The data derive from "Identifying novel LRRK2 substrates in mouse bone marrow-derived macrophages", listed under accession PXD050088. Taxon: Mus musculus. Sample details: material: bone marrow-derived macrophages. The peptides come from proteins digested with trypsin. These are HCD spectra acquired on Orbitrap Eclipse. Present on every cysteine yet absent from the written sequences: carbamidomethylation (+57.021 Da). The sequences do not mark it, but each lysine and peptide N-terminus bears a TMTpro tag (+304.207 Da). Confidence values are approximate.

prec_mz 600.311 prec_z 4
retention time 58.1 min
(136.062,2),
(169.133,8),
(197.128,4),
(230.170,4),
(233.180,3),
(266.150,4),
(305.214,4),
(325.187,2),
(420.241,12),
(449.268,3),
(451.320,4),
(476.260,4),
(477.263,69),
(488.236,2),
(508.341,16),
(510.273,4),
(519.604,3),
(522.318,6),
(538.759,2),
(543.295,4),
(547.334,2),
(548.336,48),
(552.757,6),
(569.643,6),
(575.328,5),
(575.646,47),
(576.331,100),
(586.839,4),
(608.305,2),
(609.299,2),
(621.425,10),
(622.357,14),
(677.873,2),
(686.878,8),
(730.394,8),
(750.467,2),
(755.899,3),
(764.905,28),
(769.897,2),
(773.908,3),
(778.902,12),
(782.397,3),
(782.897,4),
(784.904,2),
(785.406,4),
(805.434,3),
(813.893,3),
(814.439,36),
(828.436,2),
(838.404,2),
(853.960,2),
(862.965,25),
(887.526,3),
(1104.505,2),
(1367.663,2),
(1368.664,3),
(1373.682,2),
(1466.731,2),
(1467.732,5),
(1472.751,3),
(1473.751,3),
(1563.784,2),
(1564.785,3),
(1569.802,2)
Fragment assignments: 451.320 [y1]; 508.341 [y2]; 621.425 [y3]; 750.467 [y4]; 887.526 [y5]; 522.318 [y6^2]; 586.839 [y7^2]; 622.357 [y8^2]; 686.878 [y9^2]; 730.394 [y10^2]; 813.893 [y11^2]; 608.305 [y13^3]; 420.241 [b1]; 477.263 [b2]; 576.331 [b3]; 677.873 [y9-18^2]; 764.905 [y11-98^2]; 814.439 [y12-98^2]; 862.965 [y13-98^2]; 449.268 [a2]; 548.336 [a3]; 169.133 [internal VP-28]; 197.128 [internal VP]; 305.214 [tag ion]
Sequence: DGVPVS[+79.9663]SEAERHELGK
Posterior probability: 0.90
Other possibilities: DGVPVSS[+79.9663]EAERHELGK (0.05)
The peaks do not settle the modification site.
Modified residues: phosphorylation on S6 | Bond coverage: 14 of 15 | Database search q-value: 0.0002 | Protein match: Endoplasmic reticulum-Golgi intermediate compartment protein 3 (Ergic3, Q9CQE7) | Location: 111-126 | Taxon: Mus musculus | Stretches of unproven order: P4-V5